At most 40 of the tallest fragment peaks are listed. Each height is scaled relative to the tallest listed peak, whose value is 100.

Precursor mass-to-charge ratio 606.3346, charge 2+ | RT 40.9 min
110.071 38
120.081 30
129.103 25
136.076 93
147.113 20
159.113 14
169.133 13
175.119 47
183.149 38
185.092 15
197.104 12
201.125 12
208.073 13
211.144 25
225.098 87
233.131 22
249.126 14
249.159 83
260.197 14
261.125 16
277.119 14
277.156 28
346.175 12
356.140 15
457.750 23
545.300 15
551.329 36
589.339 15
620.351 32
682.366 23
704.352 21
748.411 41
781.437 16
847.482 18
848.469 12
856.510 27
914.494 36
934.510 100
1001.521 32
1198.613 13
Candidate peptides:
1. LPSPLDITAER: 95%
PTMs: none | Formula: C53H90N14O18 | Calculated monoisotopic mass: 1210.6558 Da | Precursor error: -0.9 ppm | Explained intensity: 19% | Bonds covered: 4 of 10 | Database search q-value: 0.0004 | From protein: Elongation factor-like GTPase 1 (EFL1, A0AAA9TE99) | Protein's organism: Bos taurus | Neutral mass: 1210.655 Da | Residues the ladder does not order: L1-P2, P4-L5, D6-E10
What each peak is:
mz,ion
175.119,y1
704.352,y6
914.494,y8
457.750,y8++
1001.521,y9
211.144,b2
183.149,a2

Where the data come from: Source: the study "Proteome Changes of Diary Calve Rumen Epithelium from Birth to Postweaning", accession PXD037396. Origin (species): Bos taurus. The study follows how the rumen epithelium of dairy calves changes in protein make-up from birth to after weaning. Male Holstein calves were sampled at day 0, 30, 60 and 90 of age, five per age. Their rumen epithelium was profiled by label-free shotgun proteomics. Proteolysis: trypsin. How were the spectra acquired? On Q Exactive HF, using HCD.